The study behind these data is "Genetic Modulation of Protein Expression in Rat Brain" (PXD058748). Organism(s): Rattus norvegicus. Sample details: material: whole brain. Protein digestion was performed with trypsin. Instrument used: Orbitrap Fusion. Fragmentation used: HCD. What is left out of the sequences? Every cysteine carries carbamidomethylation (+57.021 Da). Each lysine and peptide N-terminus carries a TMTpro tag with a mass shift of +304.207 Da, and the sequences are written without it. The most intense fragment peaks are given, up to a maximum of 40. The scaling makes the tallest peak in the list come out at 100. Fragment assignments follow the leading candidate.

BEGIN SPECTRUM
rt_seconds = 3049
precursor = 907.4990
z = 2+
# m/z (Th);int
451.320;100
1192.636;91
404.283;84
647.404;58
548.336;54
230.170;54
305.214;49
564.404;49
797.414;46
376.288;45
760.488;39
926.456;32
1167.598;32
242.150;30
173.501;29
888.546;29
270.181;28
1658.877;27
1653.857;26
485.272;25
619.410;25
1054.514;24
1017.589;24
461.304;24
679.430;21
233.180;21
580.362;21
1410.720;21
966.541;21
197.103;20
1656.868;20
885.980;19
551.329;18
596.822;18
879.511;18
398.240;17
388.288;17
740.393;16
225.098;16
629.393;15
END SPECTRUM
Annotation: {"internal LQ": 242.150, "intact tag": 305.214, "a1": 376.288, "b1": 404.283, "y1": 451.320, "b2": 461.304, "b3": 548.336, "y2": 580.362, "a4": 619.410, "b4-H2O": 629.393, "b4": 647.404, "y3": 740.393, "b5": 760.488, "y4": 797.414, "b6": 888.546, "y5": 926.456, "b7": 1017.589, "y6": 1054.514, "y7": 1167.598, "y10": 1410.720}
Peptide call: VGSVLQEGCEK (very strong)
Mods: only the fixed ones
Molecular formula: C65[13C]14H134N16[15N]4O25S
Monoisotopic mass: 1812.9901 Da
Mass error: -3.7 ppm
Explained intensity: 58%
Bonds covered: 10 of 10
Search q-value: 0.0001
Species: Rattus norvegicus
Precursor neutral mass: 1812.983 Da
Residues whose order the peaks leave open: none